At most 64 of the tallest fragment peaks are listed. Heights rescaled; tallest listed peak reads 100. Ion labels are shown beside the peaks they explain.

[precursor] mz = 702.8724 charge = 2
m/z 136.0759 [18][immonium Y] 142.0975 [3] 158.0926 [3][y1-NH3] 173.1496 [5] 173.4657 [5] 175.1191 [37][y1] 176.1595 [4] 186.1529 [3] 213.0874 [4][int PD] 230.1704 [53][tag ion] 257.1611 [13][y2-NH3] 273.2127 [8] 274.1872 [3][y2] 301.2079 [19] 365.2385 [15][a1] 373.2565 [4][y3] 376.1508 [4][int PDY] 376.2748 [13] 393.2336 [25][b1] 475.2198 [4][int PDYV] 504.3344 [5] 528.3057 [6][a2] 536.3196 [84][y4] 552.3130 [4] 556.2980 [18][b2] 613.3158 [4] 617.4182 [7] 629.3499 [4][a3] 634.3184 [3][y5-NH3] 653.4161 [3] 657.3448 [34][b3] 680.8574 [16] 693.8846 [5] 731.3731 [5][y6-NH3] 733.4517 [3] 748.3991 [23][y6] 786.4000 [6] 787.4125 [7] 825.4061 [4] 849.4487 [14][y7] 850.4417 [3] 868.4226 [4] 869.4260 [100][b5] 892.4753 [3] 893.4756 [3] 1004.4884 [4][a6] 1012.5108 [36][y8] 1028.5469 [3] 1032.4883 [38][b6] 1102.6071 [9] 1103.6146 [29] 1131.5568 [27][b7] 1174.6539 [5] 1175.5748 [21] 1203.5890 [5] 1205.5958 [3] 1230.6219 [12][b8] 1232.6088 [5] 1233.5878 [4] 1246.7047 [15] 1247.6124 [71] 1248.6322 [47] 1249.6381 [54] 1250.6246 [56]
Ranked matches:
  (+229.16)-YYTPDYVVR (prob. 0.99)
PTMs: a TMT 6/10/11-plex tag on the N-terminus
Formula: C64[13C]4H98N13[15N]O18
Calculated mass: 1403.7288 Da
Error: +1.0 ppm
Matched intensity: 56%
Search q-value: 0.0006
Source protein: Ribulose bisphosphate carboxylase large chain (rbcL, P00877)
Protein's organism: Chlamydomonas reinhardtii
Measured neutral mass: 1403.730 Da
Termini: one end was not made by the enzyme

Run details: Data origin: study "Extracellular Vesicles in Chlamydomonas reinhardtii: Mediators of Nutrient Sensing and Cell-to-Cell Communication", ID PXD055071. Taxon: Chlamydomonas reinhardtii. The sample: material: extracellular vesicles from culture medium. Proteolysis was carried out with trypsin. The measurements used Orbitrap Fusion as the mass spectrometer and HCD for fragmentation.